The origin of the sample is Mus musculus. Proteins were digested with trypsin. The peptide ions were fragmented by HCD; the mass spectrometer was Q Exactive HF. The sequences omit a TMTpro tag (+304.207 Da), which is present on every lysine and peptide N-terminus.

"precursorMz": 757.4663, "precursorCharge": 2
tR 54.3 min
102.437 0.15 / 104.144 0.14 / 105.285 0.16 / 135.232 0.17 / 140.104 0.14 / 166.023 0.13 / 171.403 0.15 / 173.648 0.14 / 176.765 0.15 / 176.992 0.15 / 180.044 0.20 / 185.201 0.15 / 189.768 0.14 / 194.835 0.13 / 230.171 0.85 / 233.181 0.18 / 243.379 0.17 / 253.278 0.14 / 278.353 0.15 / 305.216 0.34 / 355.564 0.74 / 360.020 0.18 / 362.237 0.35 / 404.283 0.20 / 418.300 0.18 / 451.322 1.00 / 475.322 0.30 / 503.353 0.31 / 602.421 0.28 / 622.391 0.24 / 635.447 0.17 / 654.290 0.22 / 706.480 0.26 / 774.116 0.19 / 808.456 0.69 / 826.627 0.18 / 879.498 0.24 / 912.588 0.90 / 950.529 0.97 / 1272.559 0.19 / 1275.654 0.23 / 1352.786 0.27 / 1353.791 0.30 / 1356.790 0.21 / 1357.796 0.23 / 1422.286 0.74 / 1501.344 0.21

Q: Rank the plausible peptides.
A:
1. GLFGEAALK - 0.99

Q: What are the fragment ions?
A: 305.22 = intact tag | 362.24 = b1 | 451.32 = y1 | 475.32 = b2 | 622.39 = b3 | 635.45 = y3 | 706.48 = y4 | 808.46 = b5 | 879.50 = b6 | 950.53 = b7